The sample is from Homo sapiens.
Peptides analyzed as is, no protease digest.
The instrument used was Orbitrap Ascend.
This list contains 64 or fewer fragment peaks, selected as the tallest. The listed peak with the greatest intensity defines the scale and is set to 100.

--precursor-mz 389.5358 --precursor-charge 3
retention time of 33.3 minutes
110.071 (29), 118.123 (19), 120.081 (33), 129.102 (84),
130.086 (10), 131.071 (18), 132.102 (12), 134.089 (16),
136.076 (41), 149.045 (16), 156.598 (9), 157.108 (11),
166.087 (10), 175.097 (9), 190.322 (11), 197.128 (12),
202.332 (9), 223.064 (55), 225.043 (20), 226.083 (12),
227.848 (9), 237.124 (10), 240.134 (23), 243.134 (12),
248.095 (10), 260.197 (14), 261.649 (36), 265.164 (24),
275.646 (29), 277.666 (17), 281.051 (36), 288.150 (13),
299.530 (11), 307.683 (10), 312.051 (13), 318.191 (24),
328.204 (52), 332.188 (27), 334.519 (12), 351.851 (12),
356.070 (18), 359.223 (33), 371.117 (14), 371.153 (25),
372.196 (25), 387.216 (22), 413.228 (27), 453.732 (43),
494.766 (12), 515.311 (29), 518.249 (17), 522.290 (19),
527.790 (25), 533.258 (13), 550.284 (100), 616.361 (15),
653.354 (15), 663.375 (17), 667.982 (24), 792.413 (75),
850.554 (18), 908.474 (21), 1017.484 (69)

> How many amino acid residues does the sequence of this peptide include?
Number of residues: 9.

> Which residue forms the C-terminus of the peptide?
Leucine or isoleucine, symbol L/I.

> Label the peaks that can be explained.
{"b4": 550.28, "b6": 792.41, "b8-H2O": 1017.48, "b7++": 453.73, "imm. H": 110.07, "b4++": 275.65, "b5++": 332.19, "b3": 413.23, "a4": 522.29, "b8++": 518.25, "b5": 663.38, "b4-NH3": 533.26, "y1": 132.10, "y2-H2O": 243.13}

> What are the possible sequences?
1. RQQHLENEL (99%)
Another precursor seems to contribute: RMVKTYEKL/3 at m/z 389.89, with y2 260.20, b2 288.15, b3 387.22, b4 515.31, b5 616.36, y5 653.35